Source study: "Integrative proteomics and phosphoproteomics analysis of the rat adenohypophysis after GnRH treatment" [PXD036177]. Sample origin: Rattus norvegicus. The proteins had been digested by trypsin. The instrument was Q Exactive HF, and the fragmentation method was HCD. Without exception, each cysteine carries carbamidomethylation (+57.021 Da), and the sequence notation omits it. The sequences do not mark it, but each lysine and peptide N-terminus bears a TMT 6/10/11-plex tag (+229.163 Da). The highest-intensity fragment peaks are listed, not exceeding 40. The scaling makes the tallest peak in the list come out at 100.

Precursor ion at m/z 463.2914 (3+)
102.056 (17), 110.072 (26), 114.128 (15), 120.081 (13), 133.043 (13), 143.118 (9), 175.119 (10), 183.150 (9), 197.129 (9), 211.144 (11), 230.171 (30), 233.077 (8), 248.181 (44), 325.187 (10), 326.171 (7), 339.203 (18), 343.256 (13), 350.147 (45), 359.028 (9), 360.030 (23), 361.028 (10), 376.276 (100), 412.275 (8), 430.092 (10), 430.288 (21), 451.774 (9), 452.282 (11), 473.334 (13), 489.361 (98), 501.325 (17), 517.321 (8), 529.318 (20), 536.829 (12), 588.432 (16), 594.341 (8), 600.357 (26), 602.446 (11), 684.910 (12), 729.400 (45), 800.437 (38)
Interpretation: GLEAEAVLK - 98%
Monoisotopic mass: 1386.8488 Da | Error: +2.6 ppm | Share of listed intensity explained: 49% | Cleavages seen: 6 of 8 | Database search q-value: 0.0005 | Source protein: Guanylate-binding protein 2 (Gbp2, Q63663) | Measured neutral mass: 1386.852 Da
Annotated peaks: 102.056 imm E | 230.171 intact tag | 376.276 y1 | 489.361 y2 | 501.325 a3 | 529.318 b3 | 588.432 y3 | 600.357 b4 | 729.400 b5 | 800.437 b6